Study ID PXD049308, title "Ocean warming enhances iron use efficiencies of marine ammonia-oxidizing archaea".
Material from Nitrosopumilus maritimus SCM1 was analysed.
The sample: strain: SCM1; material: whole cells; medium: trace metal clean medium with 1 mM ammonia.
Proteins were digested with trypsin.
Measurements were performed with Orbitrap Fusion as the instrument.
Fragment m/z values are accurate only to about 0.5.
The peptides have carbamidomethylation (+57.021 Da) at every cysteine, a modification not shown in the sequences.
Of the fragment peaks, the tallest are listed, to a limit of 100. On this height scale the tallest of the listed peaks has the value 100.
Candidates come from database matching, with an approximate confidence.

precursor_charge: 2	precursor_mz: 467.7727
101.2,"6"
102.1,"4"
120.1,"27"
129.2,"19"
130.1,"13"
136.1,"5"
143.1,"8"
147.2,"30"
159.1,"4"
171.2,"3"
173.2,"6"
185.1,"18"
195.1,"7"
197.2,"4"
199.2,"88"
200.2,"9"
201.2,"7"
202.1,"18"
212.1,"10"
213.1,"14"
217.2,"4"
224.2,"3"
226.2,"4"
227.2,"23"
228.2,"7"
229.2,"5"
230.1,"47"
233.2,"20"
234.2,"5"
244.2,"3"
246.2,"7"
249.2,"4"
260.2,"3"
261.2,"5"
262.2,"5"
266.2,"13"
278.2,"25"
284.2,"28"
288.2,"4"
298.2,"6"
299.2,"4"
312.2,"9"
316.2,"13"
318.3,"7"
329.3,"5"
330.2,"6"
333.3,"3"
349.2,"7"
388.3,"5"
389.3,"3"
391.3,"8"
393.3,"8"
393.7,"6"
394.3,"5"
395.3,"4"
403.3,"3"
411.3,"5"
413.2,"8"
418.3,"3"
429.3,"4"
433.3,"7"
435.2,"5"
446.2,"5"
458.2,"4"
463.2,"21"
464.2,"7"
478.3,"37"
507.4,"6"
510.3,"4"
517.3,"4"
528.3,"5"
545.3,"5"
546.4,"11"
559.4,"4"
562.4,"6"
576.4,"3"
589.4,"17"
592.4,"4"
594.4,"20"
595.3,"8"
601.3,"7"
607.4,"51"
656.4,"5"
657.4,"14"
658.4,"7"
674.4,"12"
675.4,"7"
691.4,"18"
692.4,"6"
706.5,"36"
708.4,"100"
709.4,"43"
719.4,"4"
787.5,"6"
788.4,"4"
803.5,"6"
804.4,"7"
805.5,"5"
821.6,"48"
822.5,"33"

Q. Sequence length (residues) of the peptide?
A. 8 residues.

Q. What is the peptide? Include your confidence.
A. ILNSNFVK - 0.99

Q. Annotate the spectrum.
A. immonium F 120.1 | y1-H2O 129.2 | y1 147.2 | a2 199.2 | b2 227.2 | y2 246.2 | y3 393.3 | y4 507.4 | y5-H2O 576.4 | y5 594.4 | y5 13C 595.3 | y6-NH3 691.4 | y6-NH3 13C 692.4 | y6 708.4 | y6 13C 709.4 | y7-H2O 803.5 | y7-NH3 804.4 | y7 821.6 | y7 13C 822.5